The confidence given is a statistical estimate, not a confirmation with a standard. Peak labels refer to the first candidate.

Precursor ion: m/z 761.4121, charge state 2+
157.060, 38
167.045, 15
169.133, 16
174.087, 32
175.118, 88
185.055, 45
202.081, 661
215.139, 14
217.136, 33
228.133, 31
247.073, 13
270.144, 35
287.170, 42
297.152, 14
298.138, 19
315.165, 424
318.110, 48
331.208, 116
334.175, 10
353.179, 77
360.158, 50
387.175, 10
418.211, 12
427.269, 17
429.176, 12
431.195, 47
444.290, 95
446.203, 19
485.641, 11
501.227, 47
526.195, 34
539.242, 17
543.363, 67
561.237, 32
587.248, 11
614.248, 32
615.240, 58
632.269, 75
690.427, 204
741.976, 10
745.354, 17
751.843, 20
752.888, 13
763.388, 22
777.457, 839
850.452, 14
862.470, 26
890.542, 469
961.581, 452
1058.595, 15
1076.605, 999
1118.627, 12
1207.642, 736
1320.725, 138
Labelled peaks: y10 at 1076.605 | y7 at 777.457 | y11 at 1207.642 | b2 at 202.081 | y8 at 890.542 | y9 at 961.581 | b3 at 315.165 | y6 at 690.427 | y12 at 1320.725 | y3 at 331.208 | y4 at 444.290 | y1 at 175.118 | b6 at 632.269 | y5 at 543.363 | b6-NH3 at 615.240 | internal LMD at 360.158 | internal MDA at 318.110 | internal LMDA at 431.195 | b2-NH3 at 185.055 | a3 at 287.170 | b5 at 561.237 | a2 at 174.087 | internal NL at 228.133 | b4 at 446.203 | b3-NH3 at 298.138 | y4-NH3 at 427.269 | b7 at 745.354 | y10-H2O at 1058.595 | b3-H2O at 297.152 | precursor-NH3^2 at 752.888 | internal MD at 247.073 | a4 at 418.211 | b4-NH3 at 429.176 | internal SFV at 334.175
Candidate sequences: {"SNLMDAISFVLGVR": "strong"}
Mods: none; Chemical formula: C67H112N18O20S; Explained intensity: 92%; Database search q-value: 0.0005; Observed mass: 1520.810 Da

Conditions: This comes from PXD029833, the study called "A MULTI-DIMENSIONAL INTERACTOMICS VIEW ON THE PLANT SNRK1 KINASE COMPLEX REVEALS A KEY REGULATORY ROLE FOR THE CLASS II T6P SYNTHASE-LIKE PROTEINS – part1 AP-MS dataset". Material from Arabidopsis thaliana was analysed. Digestion: trypsin.